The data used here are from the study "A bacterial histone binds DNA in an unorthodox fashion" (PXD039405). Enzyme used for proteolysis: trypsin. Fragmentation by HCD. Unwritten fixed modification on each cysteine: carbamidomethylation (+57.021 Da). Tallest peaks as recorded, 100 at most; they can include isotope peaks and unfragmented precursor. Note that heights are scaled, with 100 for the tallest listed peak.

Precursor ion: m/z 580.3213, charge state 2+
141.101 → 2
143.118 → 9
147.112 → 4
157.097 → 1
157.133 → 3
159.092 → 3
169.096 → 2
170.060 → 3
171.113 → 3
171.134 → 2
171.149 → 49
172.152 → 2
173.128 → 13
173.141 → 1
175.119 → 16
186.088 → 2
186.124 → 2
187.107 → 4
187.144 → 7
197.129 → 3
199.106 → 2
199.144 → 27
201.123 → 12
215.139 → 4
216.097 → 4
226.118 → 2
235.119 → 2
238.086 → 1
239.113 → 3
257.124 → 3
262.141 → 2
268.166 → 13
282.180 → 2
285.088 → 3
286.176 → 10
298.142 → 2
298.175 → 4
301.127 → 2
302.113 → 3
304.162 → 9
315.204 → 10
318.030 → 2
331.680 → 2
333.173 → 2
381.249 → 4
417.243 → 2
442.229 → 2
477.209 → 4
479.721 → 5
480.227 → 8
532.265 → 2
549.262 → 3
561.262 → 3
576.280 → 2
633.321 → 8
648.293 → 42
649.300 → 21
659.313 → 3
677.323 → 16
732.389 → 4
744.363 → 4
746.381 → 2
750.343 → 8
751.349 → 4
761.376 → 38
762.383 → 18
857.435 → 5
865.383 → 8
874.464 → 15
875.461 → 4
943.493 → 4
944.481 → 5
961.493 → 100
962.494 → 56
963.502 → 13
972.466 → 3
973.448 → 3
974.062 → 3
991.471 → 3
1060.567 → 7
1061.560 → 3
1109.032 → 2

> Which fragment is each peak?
{"175.12": "y1", "304.16": "y2", "561.26": "y4", "648.29": "y5", "761.38": "y6", "874.46": "y7", "961.49": "y8", "1060.57": "y9", "199.14": "b2", "286.18": "b3", "857.44": "y7-NH3", "943.49": "y8-H2O", "268.17": "b3-H2O", "381.25": "b4-H2O", "171.15": "a2", "169.10": "VS-H2O internal", "173.13": "SL-CO internal", "187.11": "VS internal", "201.12": "SL internal", "216.10": "SQ internal", "172.15": "a2 13C", "649.30": "y5 13C", "762.38": "y6 13C", "875.46": "y7 13C", "962.49": "y8 13C", "963.50": "y8 13C2"}

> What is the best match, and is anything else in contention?
VVSLLSQEER - 99%

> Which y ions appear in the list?
y1, y2, y4, y5, y6, y7, y8 and y9.

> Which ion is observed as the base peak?
At m/z 961.493 the ion is y8, which denotes the last 8 residues (SLLSQEER), charge 1+.